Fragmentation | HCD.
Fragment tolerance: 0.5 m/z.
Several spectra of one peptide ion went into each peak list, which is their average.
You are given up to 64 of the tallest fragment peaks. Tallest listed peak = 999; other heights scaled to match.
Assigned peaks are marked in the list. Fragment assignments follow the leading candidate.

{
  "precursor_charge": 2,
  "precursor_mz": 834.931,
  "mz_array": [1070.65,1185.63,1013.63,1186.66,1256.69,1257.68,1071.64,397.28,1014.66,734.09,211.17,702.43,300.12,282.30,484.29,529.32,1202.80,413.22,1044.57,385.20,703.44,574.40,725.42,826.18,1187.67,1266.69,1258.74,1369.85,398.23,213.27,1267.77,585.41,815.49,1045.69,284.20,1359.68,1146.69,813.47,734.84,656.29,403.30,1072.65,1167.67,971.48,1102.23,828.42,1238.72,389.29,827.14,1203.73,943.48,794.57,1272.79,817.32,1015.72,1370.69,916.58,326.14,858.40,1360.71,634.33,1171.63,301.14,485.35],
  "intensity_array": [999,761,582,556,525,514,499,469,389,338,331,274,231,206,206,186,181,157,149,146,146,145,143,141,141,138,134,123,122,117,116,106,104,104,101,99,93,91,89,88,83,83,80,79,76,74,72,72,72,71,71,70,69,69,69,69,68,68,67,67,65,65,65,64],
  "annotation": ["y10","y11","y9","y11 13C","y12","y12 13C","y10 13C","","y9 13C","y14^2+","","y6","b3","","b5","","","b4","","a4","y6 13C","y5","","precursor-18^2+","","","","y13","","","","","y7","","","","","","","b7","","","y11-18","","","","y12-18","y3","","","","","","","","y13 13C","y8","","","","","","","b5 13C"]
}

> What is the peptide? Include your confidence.
SDPLADGPTIQNATLR (99%)

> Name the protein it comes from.
Tryptophan synthase alpha chain (trpA, P0A877), residues 55 to 70.